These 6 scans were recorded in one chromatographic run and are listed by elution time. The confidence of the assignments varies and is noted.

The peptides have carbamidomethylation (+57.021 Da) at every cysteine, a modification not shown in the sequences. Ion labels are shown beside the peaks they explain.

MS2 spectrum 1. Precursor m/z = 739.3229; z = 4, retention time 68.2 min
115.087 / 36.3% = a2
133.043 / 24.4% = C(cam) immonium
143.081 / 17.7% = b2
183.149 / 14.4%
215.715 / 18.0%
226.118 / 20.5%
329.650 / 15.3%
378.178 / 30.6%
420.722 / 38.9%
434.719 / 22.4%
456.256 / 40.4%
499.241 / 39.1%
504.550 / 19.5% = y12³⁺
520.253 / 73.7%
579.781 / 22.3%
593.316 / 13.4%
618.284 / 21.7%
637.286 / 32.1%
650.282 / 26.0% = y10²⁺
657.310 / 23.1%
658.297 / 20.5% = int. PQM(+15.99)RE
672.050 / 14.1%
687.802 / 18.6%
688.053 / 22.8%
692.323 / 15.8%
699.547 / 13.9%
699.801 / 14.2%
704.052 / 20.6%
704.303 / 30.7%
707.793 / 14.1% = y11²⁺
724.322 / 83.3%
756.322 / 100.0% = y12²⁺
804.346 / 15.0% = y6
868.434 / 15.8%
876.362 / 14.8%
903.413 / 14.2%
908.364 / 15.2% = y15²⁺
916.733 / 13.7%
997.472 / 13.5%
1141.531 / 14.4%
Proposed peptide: AAPQM(+15.99)REPIESGCPDGFQYM(+31.99)HPTMR
ID confidence: very low, 20%
Runners-up: AAPQM(+15.99)REPIESGCPDGFQYMHPTM(+31.99)R - very low, 15%
Measured neutral mass: 2953.262 Da

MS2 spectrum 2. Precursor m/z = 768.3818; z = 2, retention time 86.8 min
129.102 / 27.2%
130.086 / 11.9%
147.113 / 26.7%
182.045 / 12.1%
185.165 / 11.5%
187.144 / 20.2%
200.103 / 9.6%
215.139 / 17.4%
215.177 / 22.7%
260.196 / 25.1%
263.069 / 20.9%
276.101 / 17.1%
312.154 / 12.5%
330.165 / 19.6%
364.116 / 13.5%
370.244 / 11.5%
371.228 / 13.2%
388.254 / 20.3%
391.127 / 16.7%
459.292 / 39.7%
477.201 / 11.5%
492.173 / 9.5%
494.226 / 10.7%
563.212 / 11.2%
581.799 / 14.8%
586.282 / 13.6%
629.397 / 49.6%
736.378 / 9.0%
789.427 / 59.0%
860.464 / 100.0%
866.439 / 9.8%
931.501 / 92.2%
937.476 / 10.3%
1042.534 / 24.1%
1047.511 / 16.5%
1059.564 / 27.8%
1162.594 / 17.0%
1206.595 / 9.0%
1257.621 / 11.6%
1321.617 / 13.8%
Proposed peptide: no reliable match
Measured neutral mass: 1534.749 Da

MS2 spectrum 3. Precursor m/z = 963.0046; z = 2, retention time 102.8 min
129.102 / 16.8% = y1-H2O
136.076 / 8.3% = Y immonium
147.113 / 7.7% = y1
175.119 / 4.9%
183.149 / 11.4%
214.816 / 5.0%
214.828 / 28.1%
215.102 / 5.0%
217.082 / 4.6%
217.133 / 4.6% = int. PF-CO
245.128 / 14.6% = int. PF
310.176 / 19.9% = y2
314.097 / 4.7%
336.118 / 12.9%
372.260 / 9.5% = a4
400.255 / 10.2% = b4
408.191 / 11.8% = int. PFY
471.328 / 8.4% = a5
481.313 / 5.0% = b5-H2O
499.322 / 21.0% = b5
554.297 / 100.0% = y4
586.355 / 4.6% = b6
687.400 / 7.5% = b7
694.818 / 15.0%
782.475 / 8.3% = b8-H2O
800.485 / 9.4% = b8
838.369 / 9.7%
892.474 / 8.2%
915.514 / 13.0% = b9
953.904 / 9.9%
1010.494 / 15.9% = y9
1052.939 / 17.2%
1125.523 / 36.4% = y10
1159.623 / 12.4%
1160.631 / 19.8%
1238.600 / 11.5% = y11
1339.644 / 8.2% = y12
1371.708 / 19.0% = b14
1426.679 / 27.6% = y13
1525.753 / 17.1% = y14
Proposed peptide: KTAVVSTIN(+0.98)GDANVPFYK
ID confidence: very high, 99%
Modified residues: deamidation on N9; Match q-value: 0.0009; Measured neutral mass: 1923.995 Da

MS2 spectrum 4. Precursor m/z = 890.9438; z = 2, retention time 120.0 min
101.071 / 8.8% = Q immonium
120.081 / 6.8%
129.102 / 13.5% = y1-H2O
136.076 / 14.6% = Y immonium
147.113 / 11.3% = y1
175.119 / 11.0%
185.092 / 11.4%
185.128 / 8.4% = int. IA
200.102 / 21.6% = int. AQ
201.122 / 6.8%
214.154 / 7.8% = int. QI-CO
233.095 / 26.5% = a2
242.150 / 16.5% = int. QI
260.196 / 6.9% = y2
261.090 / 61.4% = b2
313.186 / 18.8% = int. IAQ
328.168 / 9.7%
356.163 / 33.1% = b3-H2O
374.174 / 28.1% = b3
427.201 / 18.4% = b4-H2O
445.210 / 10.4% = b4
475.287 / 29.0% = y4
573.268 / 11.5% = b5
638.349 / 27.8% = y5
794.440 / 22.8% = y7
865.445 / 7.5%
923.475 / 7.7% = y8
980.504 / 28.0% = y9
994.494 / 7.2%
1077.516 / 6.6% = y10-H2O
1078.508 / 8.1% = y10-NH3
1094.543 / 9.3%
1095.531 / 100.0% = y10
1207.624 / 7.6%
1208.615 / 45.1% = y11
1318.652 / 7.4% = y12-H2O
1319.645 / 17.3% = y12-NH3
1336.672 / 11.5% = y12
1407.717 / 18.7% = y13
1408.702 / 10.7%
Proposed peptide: EMIAQIN(+0.98)GEGVYSQLK
ID confidence: very high, 99%
Modified residues: deamidation on N7; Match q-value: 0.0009; Measured neutral mass: 1779.873 Da

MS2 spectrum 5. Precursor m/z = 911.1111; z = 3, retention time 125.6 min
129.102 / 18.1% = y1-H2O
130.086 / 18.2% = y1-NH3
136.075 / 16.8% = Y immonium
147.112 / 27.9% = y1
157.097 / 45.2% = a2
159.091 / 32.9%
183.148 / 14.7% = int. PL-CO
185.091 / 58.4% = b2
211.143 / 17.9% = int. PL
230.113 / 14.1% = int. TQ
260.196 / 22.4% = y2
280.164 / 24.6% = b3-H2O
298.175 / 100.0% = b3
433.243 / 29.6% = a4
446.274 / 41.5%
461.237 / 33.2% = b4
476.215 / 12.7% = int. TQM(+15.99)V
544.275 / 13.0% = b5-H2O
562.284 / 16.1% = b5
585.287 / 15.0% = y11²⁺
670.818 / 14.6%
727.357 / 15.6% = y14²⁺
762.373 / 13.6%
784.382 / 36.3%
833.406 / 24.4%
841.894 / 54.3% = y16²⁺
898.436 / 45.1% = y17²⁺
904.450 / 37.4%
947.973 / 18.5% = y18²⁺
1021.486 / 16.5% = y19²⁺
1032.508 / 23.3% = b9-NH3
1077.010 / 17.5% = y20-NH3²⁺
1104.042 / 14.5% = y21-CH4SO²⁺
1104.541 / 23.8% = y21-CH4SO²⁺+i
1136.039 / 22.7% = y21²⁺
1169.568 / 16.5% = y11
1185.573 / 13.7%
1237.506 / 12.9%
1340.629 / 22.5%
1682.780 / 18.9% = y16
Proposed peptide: SPLYTQM(+15.99)VLNN(+0.98)VGQYAATPGSDFLK
ID confidence: low, 60%
Runners-up: SPLYTQM(+15.99)VLN(+0.98)NVGQYAATPGSDFLK - very low, 30%; SPLYTQM(+15.99)VLNNVGQ(+0.98)YAATPGSDFLK - very low, 10%
Measured neutral mass: 2730.311 Da

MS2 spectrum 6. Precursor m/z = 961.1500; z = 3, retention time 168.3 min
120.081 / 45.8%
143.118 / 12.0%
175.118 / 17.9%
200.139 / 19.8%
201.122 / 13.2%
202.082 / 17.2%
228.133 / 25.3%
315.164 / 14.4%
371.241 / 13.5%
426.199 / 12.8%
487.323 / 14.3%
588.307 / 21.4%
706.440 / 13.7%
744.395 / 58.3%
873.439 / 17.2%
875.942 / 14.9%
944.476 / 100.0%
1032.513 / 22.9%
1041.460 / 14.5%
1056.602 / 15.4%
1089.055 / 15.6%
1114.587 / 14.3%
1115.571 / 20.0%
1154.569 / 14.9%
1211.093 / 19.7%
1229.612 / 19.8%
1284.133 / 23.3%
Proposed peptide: no confident match
Measured neutral mass: 2880.428 Da

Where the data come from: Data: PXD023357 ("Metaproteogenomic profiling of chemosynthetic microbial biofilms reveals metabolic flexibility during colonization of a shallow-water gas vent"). Recorded for this sample: organism: microbial mat metagenome (Epsilon- and Gammaproteobacteria); material: filamentous microbial biofilm; setting: shallow-water marine gas vent, about 3 m depth; extract: total protein, Laemmli buffer and urea, in-gel trypsin digest; method: label-free nanoLC-MS/MS, C18, Q Exactive HF, data-dependent acquisition. The proteins were cleaved with trypsin.